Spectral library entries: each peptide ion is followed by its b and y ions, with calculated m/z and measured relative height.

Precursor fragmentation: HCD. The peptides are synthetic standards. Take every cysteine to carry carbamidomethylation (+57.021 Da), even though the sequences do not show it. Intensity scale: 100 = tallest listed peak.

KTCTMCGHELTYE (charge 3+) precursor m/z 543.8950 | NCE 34
148.0604 100 y1
230.1499 3 b2
246.1178 1 b4^2
311.1237 15 y2
488.6935 28 b8^2
491.2282 2 b4
553.2148 59 b9^2
609.7568 23 b10^2
660.2807 12 b11^2
782.2994 1 b6
839.3209 3 b7
976.3798 2 b8
1105.4224 1 b9

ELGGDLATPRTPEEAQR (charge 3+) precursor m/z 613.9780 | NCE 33
175.1190 7 y1
243.1339 5 b2
300.1554 1 b3
365.1799 1 y6^2
374.2146 7 y3
493.7543 1 y8^2
503.2572 4 y4
542.2807 33 y9^2
592.8046 34 y10^2
628.3231 60 y11^2
684.8651 44 y12^2
729.3526 6 y6
733.8597 1 b14^2
742.3786 14 y13^2
770.8893 12 y14^2
799.4001 100 y15^2
830.4003 4 y7
855.9421 3 y16^2

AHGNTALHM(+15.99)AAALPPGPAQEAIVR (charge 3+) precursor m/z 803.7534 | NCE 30
175.1190 4 y1
209.1033 10 b2
266.1248 2 b3
401.7014 3 b8^2
442.2534 3 y8^2
458.3085 4 y4
475.2191 11 b9^2
510.7376 15 b10^2
519.2905 20 y10^2
546.2562 41 b11^2
567.8170 100 y11^2
581.7747 48 b12^2
638.3168 7 b13^2
665.3365 3 b7
802.3954 3 b8
883.4996 3 y8
940.5211 12 y9
1037.5739 34 y10
1134.6266 70 y11
1162.5422 7 b12
1275.6262 14 b13

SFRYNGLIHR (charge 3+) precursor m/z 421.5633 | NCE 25
156.5926 8 y2^2
175.1190 25 y1
213.1346 17 y3^2
235.1077 4 b2
269.6766 3 y4^2
298.1874 5 y5^2
312.1779 53 y2
334.6612 3 b5^2
363.1719 7 b6^2
419.7140 3 b7^2
425.2619 100 y3
514.7911 20 y8^2
538.3460 8 y4
544.7855 4 b9^2
554.2722 4 b4
588.3253 12 y9^2
595.3674 11 y5
668.3151 6 b5
725.3365 62 b6
838.4206 30 b7
951.5047 3 b8